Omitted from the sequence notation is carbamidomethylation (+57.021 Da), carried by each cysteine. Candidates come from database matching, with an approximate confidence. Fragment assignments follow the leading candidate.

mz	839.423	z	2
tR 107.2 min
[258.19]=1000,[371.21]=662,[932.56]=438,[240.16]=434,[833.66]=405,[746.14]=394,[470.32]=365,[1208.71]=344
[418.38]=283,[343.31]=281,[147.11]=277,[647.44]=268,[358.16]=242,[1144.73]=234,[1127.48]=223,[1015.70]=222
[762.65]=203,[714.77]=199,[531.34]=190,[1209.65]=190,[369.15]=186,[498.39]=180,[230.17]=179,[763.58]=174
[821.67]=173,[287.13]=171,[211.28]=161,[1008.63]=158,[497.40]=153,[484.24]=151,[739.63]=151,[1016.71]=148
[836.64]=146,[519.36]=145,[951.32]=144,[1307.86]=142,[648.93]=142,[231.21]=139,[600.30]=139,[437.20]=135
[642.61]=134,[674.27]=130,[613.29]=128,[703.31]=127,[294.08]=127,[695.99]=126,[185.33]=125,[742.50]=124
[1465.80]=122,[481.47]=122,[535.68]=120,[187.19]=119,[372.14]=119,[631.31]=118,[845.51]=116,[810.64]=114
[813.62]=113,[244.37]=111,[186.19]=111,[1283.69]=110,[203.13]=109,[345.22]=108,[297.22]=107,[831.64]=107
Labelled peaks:
- y1, 147.11
- y4, 418.38
- y5, 519.36
- y6, 647.44
- y8, 833.66
- y9, 932.56
- y11, 1208.71
- y12, 1307.86
- b2, 258.19
- b3, 371.21
- b4, 470.32
- b7, 845.51
- b2-H2O, 240.16
- a2 or y2-H2O, 230.17
- a3 or y3-H2O, 343.31
- b3 isotope, 372.14
- y11 isotope, 1209.65
Peptide call: (+27.99)-TQLVEM(+15.99)VADQTGLTK
Confidence: 90%
Modifications: formylation on the N-terminus and oxidation on M6; Calculated mass: 1676.8291 Da; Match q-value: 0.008; Taxon: Deinococcus radiodurans; Order not fixed by the main ion series: T1-Q2, E5-M6, A8-D9, G12-T14

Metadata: Protease: trypsin. Acquired with HCD fragmentation. MS2 resolution: low (0.5 m/z tolerance).